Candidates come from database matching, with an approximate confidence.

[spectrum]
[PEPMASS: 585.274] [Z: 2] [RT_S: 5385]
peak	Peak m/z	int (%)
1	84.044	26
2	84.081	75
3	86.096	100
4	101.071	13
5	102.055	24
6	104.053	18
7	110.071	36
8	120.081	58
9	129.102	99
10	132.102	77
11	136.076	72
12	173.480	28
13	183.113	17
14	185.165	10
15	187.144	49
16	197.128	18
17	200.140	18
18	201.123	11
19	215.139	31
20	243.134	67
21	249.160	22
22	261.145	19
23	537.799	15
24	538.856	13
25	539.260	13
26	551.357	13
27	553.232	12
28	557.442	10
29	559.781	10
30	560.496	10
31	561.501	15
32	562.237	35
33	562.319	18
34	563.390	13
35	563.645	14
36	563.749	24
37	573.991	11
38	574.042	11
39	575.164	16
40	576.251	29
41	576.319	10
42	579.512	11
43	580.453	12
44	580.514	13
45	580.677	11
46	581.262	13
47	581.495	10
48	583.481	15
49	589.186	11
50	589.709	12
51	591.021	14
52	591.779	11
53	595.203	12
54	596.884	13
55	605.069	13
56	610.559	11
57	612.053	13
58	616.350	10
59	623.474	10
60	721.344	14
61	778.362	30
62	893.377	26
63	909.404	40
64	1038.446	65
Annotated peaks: 84.044 = imm E-H2O; 86.096 = imm L/I; 102.055 = imm E; 104.053 = imm M; 132.102 = y(1); 136.076 = imm Y; 187.144 = a(2); 197.128 = b(2)-H2O; 215.139 = b(2); 243.134 = y(2)-H2O; 261.145 = y(2); 721.344 = b(6); 778.362 = b(7); 909.404 = b(8); 1038.446 = b(9)
Proposed sequence: TLVEDYGMEL, 0.99
Mods: none | Cleavages seen: 5 of 9 | Protein: 26S proteasome non-ATPase regulatory subunit 12 (PSMD12, O00232) | Organism: Homo sapiens | Precursor neutral mass: 1168.533 Da | Residues the ladder does not order: T1-L2, V3-Y6

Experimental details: The analysed material came from Homo sapiens. Sample conditions: run type: fraction series; strain: SK-N-MC expressing HLA-A*02:01; material: cells; health: Ewing sarcoma; treatment: interferon gamma; dose: 100 IU/mL; time: 24 h; extract: HLA class I peptides (bb7.2 immunoprecipitation); fraction: 5. Which protease was used? None; the peptides were measured undigested. The measurements used Orbitrap Fusion as the mass spectrometer and HCD for fragmentation.